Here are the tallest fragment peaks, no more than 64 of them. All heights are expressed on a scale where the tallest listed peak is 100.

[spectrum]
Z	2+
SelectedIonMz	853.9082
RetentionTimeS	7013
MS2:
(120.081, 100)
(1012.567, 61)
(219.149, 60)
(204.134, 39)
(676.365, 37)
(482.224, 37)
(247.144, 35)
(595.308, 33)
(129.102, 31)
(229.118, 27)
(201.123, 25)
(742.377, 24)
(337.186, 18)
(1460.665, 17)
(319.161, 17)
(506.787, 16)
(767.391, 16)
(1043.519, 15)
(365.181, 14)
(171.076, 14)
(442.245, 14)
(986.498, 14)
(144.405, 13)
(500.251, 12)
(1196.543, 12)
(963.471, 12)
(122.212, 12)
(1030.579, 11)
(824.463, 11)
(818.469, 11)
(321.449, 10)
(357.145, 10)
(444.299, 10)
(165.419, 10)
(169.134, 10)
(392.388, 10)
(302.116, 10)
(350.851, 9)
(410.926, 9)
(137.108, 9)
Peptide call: FVTSGGDGMIFIYDGK
ID confidence: 99%
Competing matches: nothing close
Modified residues: none; Molecular formula: C78H115N17O24S; Precursor mass error: -0.2 ppm; Intensity explained: 52%; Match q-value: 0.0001; Protein's organism: Sparus aurata
Assignments: 204.134 -> y2; 319.161 -> y3; 482.224 -> y4; 595.308 -> y5; 742.377 -> y6; 986.498 -> y8; 1043.519 -> y9; 1460.665 -> y14; 247.144 -> b2; 129.102 -> y1-H2O; 219.149 -> a2; 201.123 -> internal-VT; 120.081 -> imm F

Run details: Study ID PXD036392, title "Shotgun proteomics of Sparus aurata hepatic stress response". organism=Sparus aurata. Recorded for this sample: material: liver; trial: overcrowding; time: 54 days. Proteins were digested with trypsin. Instrument = Q Exactive.